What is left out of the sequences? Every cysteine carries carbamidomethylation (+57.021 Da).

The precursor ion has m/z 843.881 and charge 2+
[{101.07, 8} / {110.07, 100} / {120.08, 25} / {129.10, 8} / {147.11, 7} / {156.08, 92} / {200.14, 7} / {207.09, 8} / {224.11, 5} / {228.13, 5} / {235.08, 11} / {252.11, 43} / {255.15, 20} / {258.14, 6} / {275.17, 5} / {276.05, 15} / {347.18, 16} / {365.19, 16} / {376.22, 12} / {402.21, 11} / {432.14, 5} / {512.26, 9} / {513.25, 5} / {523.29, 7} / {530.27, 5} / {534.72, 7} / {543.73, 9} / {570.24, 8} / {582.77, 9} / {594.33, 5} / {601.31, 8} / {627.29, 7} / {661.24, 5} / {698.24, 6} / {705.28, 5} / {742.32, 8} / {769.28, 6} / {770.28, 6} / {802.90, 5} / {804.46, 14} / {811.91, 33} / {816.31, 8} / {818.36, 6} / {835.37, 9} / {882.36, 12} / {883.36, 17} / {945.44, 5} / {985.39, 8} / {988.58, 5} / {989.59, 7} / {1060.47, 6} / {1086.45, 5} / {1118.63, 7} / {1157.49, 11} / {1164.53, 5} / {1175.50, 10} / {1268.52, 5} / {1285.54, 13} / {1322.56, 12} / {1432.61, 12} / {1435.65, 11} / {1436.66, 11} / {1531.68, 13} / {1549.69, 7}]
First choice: HNLFDDENTAQFVH
Assignment confidence: 99%
Molecular formula: C74H103N21O25 | Calculated mass: 1685.7434 Da | Intensity explained: 71% | Bond coverage: 12 of 13 | Organism: Homo sapiens | Neutral mass: 1685.747 Da
Fragment annotation:
immonium Q	101.07
immonium H	110.07
immonium F	120.08
y1	156.08
int NL-CO	200.14
a2	224.11
int NL	228.13
b2-NH3	235.08
b2	252.11
y2	255.15
b3-H2O	347.18
b3	365.19
y3	402.21
b4	512.26
y4-NH3	513.25
y4	530.27
b9-H2O(2+)	534.72
b9(2+)	543.73
b10-H2O(2+)	570.24
y5	601.31
b5	627.29
b6	742.32
prec-NH3(2+)	835.37
y8	945.44
b8	985.39
y9	1060.47
b9	1086.45
b10	1157.49
y10	1175.50
b11-NH3	1268.52
b11	1285.54
y11	1322.56
b12	1432.61
y12	1435.65
y12+i	1436.66
b13	1531.68
y13	1549.69

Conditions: Biological source: Homo sapiens. The sample: material: saliva; clinical group: healthy; fraction: 2. MS2 fragmentation method: HCD.